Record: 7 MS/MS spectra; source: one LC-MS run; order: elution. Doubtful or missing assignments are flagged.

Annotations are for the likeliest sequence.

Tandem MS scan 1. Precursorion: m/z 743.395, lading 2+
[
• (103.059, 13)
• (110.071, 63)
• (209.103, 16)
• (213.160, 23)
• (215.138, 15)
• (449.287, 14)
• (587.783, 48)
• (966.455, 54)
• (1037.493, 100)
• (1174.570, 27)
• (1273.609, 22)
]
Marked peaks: y(8) = 966.455, y(9) +A = 1037.493, y(10) +H = 1174.570, y(10)^2 = 587.783, y(11) +V = 1273.609, b(2) +VL = 213.160, b(4) +VH = 449.287, int. HA = 209.103, H immonium = 110.071
Candidate peptides:
1. VLVHAYNGIQSER - 0.90
Calculated mass: 1484.7736 Da

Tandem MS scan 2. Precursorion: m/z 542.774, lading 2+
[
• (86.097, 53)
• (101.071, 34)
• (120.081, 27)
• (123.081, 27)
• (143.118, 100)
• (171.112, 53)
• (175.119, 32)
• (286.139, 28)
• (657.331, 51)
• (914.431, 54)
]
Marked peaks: y(1) +R = 175.119, y(5) = 657.331, y(8) +DAA = 914.431, b(2) +VA = 171.112, b(3) +D = 286.139, a(2) = 143.118, F immonium = 120.081
Candidate peptides:
1. VADAATAYFR - 0.90
Calculated mass: 1083.5349 Da; Organism: Chlamydomonas reinhardtii

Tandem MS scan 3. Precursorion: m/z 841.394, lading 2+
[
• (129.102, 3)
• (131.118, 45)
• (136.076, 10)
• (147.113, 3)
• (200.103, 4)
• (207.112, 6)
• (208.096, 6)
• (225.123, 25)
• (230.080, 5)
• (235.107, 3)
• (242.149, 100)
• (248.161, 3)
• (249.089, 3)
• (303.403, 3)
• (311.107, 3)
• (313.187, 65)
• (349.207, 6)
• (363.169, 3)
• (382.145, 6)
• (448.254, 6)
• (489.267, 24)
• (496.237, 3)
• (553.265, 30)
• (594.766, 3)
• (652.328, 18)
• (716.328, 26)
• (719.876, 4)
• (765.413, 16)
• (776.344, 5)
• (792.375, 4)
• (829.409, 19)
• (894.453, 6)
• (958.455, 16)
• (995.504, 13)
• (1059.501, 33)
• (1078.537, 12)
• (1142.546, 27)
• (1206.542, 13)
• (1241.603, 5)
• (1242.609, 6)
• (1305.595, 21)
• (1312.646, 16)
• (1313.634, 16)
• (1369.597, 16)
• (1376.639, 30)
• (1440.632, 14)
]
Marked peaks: y(1) +K = 147.113, y(2) +T = 248.161, y(3) +T = 349.207, y(4) +M(ox) = 496.237, y(5) +G = 553.265, y(6) +Y = 716.328, y(7) +L = 829.409, y(8) +E = 958.455, y(9) +T = 1059.501, y(10) +M(ox) = 1206.542, y(11) +Y = 1369.597, y(12) +A = 1440.632, b(2) +LQ = 242.149, b(3) +A = 313.187, y(1)-H2O = 129.102, y(5)-CH4SO = 489.267, y(6)-CH4SO = 652.328, y(7)-CH4SO = 765.413, y(8)-CH4SO = 894.453, y(9)-CH4SO = 995.504, y(10)-CH4SO = 1142.546, y(10)-H2O^2 = 594.766, y(11)-CH4SO = 1305.595, y(12)-CH4SO = 1376.639, y(13)-NH3^2 = 776.344, b(2)-NH3 = 225.123, int. QA = 200.103, int. AY-CO = 207.112, int. AY = 235.107, int. M(ox)T = 249.089, int. YM(ox) = 311.107, int. AYM(ox) = 382.145, Y immonium = 136.076
Candidate peptides:
1. LQAYM(ox)TELYGM(ox)TTK - 0.99
Calculated mass: 1680.7739 Da; Organism: Chlamydomonas reinhardtii

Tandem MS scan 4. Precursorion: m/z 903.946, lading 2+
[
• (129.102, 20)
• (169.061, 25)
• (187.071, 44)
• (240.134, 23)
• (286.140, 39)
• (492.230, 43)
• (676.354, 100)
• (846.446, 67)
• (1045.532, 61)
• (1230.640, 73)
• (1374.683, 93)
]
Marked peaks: y(4) = 492.230, y(6) +AI = 676.354, y(8) +AV = 846.446, y(10) +AQ = 1045.532, y(13) +GGA = 1230.640, y(15) +GS = 1374.683, b(2) +EG = 187.071, b(3) +V = 286.140, y(1)-H2O = 129.102, b(2)-H2O = 169.061
Candidate peptides:
1. EGVFGSGGAAQAVAITEDK - 0.90
Calculated mass: 1805.8796 Da; Organism: Chlamydomonas reinhardtii

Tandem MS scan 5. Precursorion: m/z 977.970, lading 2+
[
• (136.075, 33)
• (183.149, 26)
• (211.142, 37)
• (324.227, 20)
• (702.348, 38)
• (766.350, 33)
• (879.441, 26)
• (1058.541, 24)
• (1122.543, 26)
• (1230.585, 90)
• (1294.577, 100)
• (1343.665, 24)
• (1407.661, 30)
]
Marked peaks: y(8) = 766.350, y(9) +L = 879.441, y(11) +GW = 1122.543, y(13) +GD = 1294.577, y(14) +L = 1407.661, y(8)-CH4SO = 702.348, y(11)-CH4SO = 1058.541, y(13)-CH4SO = 1230.585, y(14)-CH4SO = 1343.665, int. PL-CO = 183.149, int. PL = 211.142, int. PLL = 324.227, Y immonium = 136.075
Candidate peptides:
1. YSSPLLGDGWLSAGGTM(ox)AR - 0.90
Calculated mass: 1953.9255 Da; Organism: Chlamydomonas reinhardtii

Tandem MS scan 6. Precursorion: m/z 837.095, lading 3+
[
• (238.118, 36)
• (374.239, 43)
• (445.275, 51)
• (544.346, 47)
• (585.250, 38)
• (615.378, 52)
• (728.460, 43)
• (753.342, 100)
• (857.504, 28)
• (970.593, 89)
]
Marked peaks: y(3) +NLK = 374.239, y(4) +A = 445.275, y(5) +V = 544.346, y(6) +A = 615.378, y(7) +L = 728.460, y(8) +E = 857.504, y(9) +L = 970.593, b(6) = 585.250, b(8) +PA = 753.342
Candidate peptides:
1. PAEASEPAPASVSSEELELAVANLK - 0.90
Calculated mass: 2508.2595 Da; Organism: Chlamydomonas reinhardtii

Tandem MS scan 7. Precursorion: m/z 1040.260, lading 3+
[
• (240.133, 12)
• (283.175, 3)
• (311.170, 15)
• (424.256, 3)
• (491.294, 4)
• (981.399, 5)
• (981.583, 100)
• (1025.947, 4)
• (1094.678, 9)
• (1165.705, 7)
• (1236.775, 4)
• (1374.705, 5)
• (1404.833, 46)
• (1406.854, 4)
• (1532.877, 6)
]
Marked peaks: y(10) = 981.583, y(10)^2 = 491.294, y(11) +L = 1094.678, y(12) +A = 1165.705, y(15) +PAA = 1404.833, y(17) +GA = 1532.877, b(13) = 1374.705, int. APA = 240.133, int. APAA = 311.170, int. PAAAL = 424.256
Candidate peptides:
1. LYSLESAASPLLELVGAPAAALPAGGVLAQIR - 0.60

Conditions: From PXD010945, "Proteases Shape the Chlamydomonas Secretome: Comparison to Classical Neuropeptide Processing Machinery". Sample from Chlamydomonas reinhardtii. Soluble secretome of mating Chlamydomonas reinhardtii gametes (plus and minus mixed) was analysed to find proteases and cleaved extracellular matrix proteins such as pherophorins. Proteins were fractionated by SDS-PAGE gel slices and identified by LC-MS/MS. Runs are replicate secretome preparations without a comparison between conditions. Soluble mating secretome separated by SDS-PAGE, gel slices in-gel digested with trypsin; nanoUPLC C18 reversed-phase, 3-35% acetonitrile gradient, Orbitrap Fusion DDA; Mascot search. Sample conditions: material: soluble secretome of mating gametes; extract: SDS-PAGE gel slice, tryptic digest. Protease used: trypsin. Mass spectrometer: Orbitrap Fusion.